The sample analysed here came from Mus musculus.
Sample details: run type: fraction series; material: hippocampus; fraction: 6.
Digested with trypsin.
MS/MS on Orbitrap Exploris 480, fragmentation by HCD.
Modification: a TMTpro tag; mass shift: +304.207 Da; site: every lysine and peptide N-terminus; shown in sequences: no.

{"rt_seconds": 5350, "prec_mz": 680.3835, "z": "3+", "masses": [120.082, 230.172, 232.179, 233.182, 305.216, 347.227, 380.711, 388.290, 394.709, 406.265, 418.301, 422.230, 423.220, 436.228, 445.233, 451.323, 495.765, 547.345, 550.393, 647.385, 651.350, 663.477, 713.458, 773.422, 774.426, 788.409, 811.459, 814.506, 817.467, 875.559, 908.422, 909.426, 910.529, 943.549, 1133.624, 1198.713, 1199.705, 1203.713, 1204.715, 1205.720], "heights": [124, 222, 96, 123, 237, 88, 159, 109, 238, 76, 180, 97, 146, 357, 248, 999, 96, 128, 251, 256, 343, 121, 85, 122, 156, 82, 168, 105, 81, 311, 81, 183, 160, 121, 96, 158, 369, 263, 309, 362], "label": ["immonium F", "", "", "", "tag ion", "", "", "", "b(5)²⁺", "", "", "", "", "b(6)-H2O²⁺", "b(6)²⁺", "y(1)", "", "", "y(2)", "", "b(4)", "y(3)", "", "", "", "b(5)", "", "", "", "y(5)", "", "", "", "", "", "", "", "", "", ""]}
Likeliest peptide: MASGHTFQPDLVK
How sure: 0.99
Elemental formula: C79[13C]14H149N19[15N]4O25S
Calculated monoisotopic mass: 2038.1167 Da
Precursor mass error: +5.9 ppm
Bonds covered: 7 of 12
Protein match: Acetoacetyl-CoA synthetase (Aacs, Q9D2R0)
Protein positions: 589-601